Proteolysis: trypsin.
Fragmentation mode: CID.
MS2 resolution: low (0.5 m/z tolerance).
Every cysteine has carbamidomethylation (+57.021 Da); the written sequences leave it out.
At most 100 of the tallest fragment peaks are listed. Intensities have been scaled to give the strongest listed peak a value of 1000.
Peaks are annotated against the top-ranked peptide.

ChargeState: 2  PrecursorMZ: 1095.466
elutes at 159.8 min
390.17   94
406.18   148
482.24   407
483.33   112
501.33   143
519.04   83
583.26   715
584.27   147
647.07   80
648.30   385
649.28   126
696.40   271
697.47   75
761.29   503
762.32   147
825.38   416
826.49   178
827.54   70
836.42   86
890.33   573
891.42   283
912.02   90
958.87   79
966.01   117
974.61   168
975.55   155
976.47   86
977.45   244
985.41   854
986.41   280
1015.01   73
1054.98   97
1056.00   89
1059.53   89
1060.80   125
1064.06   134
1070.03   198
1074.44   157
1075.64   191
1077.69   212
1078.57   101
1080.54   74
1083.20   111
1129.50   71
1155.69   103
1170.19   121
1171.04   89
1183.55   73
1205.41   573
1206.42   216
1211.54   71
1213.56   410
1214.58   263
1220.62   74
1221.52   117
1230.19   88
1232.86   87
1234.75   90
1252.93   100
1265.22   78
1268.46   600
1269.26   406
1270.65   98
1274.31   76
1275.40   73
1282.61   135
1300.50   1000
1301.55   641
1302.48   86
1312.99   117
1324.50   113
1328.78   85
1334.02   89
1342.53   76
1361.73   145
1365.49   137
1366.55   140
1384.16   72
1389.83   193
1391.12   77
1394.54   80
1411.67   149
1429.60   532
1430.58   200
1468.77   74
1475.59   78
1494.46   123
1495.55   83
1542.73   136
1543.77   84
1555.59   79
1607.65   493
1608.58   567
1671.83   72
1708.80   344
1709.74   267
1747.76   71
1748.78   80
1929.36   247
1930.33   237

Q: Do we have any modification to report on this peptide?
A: Yes. Modification entry: cyclisation to pyroglutamate on the N-terminus.

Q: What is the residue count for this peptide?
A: Length: 18 residues.

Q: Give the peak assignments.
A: 482.24 [y4], 583.26 [y5 +T], 696.40 [y6 +I], 825.38 [y7 +E], 985.41 [y8 +C], 1213.56 [y10 +DL], 1300.50 [y11 +S], 1429.60 [y12 +E], 1542.73 [y13 +L], 1671.83 [y14 +E], 836.42 [y14^2], 974.61 [y16^2 +FE], 390.17 [b3 +(pyro)-QMF], 519.04 [b4 +E], 648.30 [b5 +E], 761.29 [b6 +L], 890.33 [b7 +E], 977.45 [b8 +S], 1205.41 [b10 +DL], 1365.49 [b11 +C], 1494.46 [b12 +E], 1607.65 [b13 +I], 1708.80 [b14 +T], 1080.54 [y9-H2O], 1074.44 [b9-H2O], 1747.76 [b15-H2O], 483.33 [y4 isotope], 584.27 [y5 isotope], 649.28 [b5 isotope], 697.47 [y6 isotope], 762.32 [b6 isotope], 826.49 [y7 isotope], 891.42 [b7 isotope], 986.41 [y8 isotope], 1206.42 [b10 isotope], 1214.58 [y10 isotope], 1301.55 [y11 isotope], 1366.55 [b11 isotope], 1430.58 [y12 isotope], 1495.55 [b12 isotope], 1543.77 [y13 isotope], 1608.58 [b13 isotope], 1709.74 [b14 isotope]

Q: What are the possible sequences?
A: (pyro)-QMFEELESDLCEITGYDK [0.99]